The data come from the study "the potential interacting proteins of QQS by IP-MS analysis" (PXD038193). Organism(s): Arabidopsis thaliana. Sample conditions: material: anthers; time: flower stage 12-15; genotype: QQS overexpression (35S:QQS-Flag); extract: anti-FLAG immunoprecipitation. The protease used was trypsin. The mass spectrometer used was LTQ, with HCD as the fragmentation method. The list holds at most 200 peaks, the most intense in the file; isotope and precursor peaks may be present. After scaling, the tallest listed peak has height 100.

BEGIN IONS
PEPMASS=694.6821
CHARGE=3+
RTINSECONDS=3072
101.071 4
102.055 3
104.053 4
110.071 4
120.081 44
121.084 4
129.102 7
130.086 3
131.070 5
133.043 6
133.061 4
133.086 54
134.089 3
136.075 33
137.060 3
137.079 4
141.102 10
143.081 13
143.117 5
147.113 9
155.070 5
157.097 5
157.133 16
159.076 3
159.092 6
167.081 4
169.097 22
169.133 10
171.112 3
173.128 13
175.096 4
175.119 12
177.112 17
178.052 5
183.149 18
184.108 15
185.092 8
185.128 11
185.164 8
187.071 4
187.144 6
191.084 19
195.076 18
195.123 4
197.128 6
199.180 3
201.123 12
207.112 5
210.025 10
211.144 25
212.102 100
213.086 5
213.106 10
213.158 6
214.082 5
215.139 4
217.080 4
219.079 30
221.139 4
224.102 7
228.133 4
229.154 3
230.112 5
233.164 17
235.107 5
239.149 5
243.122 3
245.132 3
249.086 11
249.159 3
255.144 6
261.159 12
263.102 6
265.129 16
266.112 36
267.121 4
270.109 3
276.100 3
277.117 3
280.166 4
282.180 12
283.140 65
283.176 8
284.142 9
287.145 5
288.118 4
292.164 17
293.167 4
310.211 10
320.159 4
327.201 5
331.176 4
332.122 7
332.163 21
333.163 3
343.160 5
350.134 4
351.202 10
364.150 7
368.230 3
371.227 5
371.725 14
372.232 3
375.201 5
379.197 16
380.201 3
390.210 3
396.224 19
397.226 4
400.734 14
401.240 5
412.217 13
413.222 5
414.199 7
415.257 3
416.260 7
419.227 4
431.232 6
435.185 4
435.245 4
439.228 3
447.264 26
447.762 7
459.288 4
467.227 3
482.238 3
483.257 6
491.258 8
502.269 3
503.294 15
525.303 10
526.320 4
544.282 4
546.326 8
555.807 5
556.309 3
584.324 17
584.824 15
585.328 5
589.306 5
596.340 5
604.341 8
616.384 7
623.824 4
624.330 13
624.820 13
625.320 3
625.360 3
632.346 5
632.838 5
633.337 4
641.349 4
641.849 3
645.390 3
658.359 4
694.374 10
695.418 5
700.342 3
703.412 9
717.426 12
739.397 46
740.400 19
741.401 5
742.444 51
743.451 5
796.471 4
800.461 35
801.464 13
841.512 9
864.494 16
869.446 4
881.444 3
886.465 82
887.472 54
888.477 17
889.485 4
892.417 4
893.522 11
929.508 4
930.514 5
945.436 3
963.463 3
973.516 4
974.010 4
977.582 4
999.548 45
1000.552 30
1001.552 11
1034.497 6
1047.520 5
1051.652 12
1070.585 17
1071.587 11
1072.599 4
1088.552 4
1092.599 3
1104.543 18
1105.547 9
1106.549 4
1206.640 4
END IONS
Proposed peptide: SMLVASEFIGC[Carbamidomethyl]SPSLSGAIR
Estimated confidence: very strong
Modifications: carbamidomethylation on C11; Calculated monoisotopic mass: 2081.0285 Da; Share of listed intensity explained: 14%; Bond coverage: 13 of 19; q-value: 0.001; Source protein: Probable alpha,alpha-trehalose-phosphate synthase [UDP-forming] 7 (TPS7, Q9LMI0); Position in protein: 468-487; Precursor neutral mass: 2081.024 Da
Ion assignments: Imm-E at 102.06; Imm-M at 104.05; Imm-F at 120.08; Imm-F isotope at 121.08; Imm-C(cam) at 133.04; y1 at 175.12; a2 at 191.08; b2 at 219.08; b3 at 332.16; y8 2+ at 400.73; y4 at 416.26; b4 at 431.23; y9-H2O 2+ at 435.25; b5 at 502.27; y5 at 503.29; b6 at 589.31; y6 at 616.38; y7 at 703.41; y8 at 800.46; y8 isotope at 801.46; y10 at 1047.52; y11 at 1104.54; y11 isotope at 1105.55; y11 2nd isotope at 1106.55